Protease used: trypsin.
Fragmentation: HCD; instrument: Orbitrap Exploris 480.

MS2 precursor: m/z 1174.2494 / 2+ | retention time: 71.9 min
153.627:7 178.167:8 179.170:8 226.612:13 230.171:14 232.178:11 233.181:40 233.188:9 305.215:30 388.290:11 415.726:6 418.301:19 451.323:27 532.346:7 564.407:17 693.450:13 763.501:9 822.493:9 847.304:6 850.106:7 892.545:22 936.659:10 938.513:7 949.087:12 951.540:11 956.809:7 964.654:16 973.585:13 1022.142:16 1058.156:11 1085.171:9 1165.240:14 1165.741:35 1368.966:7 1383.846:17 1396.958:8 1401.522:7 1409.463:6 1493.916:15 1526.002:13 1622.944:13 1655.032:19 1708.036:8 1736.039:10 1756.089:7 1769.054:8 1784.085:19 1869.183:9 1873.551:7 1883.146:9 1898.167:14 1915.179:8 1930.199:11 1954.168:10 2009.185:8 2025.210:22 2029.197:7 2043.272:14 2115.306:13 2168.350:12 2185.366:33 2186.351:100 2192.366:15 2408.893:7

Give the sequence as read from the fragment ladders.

The precursor's neutral mass is 2346.484 Da, given m/z 1174.2494 and charge 2+.

y series (read from the C-terminus; start 19.018, water plus a proton):
y1 451.323: +432.305 = K(+304.21)
y2 564.407: +113.084 = L/I
y3 693.450: +129.043 = E
y4 822.493: +129.043 = E
y5 951.540: +129.047 = E
y6 1383.846: +432.306 = K(+304.21)
y8 1930.199: +546.353 = a gap that may be K(+304.21) + N (this step gives no order)
MH+ exceeds the last y ion by 417.29, corresponding to L/I with the terminal +304.21

The b-ion series, read from the N-terminus, with a start of 1.007 (one proton):
b1 418.301: +417.294 = L/I with the terminal +304.21
b2 532.346: +114.045 = N
b3 964.654: +432.308 = K(+304.21)
b4 1396.958: +432.304 = K(+304.21)
b5 1526.002: +129.044 = E
b6 1655.032: +129.030 = E
b7 1784.085: +129.053 = E
From the last b ion to the whole peptide (MH+, less water): 545.40 = a gap that may be K(+304.21) + L/I (this step gives no order)

The peptide in the match is (tmtpro)-LNK(tmtpro)K(tmtpro)EEELK(tmtpro), at 2346.463 Da by calculation. The steps do not tell L from I, so the letters chosen there are not shown by the ladders.

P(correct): 0.99
Peak labels:
- y1+ +K(tmtpro), 451.32
- y2+ +L, 564.41
- y3+ +E, 693.45
- y4+ +E, 822.49
- y5+ +E, 951.54
- y6+ +K(tmtpro), 1383.85
- y8+ +NK(tmtpro), 1930.20
- b1+ +(tmtpro)-L, 418.30
- b2+ +N, 532.35
- b3+ +K(tmtpro), 964.65
- b4+ +K(tmtpro), 1396.96
- b5+ +E, 1526.00
- b5++, 763.50
- b6+ +E, 1655.03
- b7+ +E, 1784.09
- b7++, 892.55
- b8++ +L, 949.09
- a3+, 936.66
- a4+, 1368.97
- a7+, 1756.09
- prec-H2O++, 1165.24
- prec-NH3++, 1165.74
- intact tag, 305.22